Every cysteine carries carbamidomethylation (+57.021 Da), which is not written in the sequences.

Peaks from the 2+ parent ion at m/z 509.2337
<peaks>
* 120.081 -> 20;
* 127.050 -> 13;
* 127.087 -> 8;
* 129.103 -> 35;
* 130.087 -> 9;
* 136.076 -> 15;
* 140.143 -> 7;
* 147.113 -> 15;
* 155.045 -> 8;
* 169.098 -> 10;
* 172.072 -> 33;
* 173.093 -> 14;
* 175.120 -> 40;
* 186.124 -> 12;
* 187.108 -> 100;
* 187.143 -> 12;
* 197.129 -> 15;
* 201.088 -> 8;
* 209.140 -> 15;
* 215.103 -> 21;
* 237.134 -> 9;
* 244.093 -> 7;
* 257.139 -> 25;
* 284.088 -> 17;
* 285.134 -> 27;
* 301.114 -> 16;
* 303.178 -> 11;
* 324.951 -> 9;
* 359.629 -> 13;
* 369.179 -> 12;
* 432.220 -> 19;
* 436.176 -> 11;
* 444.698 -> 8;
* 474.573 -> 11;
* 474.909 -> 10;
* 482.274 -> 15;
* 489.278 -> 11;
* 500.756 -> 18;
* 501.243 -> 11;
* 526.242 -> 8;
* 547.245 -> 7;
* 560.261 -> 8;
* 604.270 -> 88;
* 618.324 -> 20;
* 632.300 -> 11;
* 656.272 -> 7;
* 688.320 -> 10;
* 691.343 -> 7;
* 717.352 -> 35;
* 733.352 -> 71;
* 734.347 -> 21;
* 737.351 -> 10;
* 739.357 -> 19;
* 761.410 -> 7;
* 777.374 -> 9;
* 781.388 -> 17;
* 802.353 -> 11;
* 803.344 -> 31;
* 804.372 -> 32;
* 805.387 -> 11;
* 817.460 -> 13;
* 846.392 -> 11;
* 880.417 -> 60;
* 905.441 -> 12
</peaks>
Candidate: GNELGDEGAR (near certain)
Modifications: none
Monoisotopic mass: 1016.4523 Da
Intensity explained: 24%
Bonds covered: 7 of 9
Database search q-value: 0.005
Source protein: Ribonuclease inhibitor (RNH1, P13489)
Location: 293-302
Neutral mass: 1016.453 Da
Cleavage: one end was not made by the enzyme
Residues the ladder does not order: G1-N2, G8-A9
Ion assignments: b2-NH3 (155.045), b2 (172.072), y1 (175.120), b3-NH3 (284.088), b3 (301.114), y3 (303.178), y4 (432.220), y5 (547.245), y6 (604.270), y7 (717.352), y8 (846.392)

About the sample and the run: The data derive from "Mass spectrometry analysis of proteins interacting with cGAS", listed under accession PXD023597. Biological source: Homo sapiens. Protease for the digest: trypsin. Note that the data were acquired on LTQ Orbitrap Elite with HCD fragmentation.